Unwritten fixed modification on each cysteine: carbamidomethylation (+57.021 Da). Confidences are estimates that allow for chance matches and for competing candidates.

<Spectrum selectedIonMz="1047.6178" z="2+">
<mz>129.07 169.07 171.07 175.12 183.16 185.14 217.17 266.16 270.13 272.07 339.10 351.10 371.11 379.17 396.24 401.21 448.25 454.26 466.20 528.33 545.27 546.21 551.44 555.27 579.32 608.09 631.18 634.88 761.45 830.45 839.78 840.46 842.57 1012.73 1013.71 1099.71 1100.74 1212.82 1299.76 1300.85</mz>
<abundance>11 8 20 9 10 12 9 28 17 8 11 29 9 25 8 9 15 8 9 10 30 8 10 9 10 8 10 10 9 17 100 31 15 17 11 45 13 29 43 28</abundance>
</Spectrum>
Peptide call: IGVFPPAISISGIALLPSSVR, probability 99%
PTMs: none
Elemental formula: C98H164N24O26
Theoretical neutral mass: 2093.2249 Da
Precursor error: -1.8 ppm
Intensity explained: 59%
Neutral mass: 2093.221 Da
Order not fixed by the main ion series: I1-G2, P5-I8, G12-I13, A14-L16, S18-V20
Fragment ions: 171.07 [b_2] | 175.12 [y_1] | 270.13 [b_3] | 448.25 [y_4] | 528.33 [y_5-NH3] | 545.27 [y_5] | 546.21 [y_5 iso1] | 830.45 [y_17-H2O++] | 839.78 [y_17++] | 842.57 [y_8] | 1012.73 [y_10] | 1013.71 [y_10 iso1] | 1099.71 [y_11] | 1100.74 [y_11 iso1] | 1212.82 [y_12] | 1299.76 [y_13] | 1300.85 [y_13 iso1]

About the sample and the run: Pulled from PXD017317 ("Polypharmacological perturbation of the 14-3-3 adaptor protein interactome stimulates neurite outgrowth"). The sample material stems from Rattus norvegicus. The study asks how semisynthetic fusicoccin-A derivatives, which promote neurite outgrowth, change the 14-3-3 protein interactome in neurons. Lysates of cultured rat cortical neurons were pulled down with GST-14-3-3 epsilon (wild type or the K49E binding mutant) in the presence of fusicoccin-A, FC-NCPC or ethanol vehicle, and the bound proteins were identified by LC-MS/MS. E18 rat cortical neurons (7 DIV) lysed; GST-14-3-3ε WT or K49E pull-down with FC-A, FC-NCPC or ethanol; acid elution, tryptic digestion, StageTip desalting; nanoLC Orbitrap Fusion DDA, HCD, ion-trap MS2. Recorded for this sample: material: cortical neuron lysate; time: 7 days in vitro; extract: GST-14-3-3 epsilon pull-down. The peptides result from digestion with trypsin. Which instrument? Orbitrap Fusion. Fragment tolerance: 0.5 m/z.